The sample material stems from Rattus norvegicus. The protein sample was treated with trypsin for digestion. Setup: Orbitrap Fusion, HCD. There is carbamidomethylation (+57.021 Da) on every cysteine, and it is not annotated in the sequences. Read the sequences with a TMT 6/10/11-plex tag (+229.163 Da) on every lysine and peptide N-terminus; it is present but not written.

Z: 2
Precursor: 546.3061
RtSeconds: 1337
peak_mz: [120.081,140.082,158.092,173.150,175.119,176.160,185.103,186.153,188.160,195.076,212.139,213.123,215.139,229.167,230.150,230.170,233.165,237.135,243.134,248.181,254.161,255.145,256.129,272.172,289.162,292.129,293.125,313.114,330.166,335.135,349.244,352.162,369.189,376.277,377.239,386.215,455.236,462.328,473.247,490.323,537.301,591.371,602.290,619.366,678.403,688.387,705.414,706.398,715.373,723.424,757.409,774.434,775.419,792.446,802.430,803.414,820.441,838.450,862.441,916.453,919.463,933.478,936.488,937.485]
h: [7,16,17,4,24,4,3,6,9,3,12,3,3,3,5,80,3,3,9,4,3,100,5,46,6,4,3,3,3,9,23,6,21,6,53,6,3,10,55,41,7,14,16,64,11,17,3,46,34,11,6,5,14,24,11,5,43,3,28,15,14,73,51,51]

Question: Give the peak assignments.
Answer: 255.145 -> y2-NH3 | 230.170 -> whole tag | 619.366 -> b3 | 473.247 -> y4 | 377.239 -> b1 | 706.398 -> b4 | 272.172 -> y2 | 820.441 -> b5 | 490.323 -> b2 | 715.373 -> y6 | 175.119 -> y1 | 792.446 -> a5 | 349.244 -> a1 | 369.189 -> y3-NH3 | 158.092 -> y1-NH3 | 688.387 -> b4-H2O | 602.290 -> y5 | 591.371 -> a3 | 802.430 -> b5-H2O | 678.403 -> a4 | 462.328 -> a2 | 243.134 -> internal-LE | 537.301 -> prec-H2O^2 | 120.081 -> F immonium | 386.215 -> y3 | 803.414 -> b5-NH3 | 455.236 -> y4-H2O | 254.161 -> y2-H2O | 330.166 -> internal-LES | 215.139 -> internal-LE-CO

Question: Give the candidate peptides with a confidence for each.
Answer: FLESNPR
Estimated confidence: secure, 99%

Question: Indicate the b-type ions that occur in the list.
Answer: b1, b2, b3, b4 and b5.

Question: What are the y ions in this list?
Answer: y1, y2, y3, y4, y5 and y6.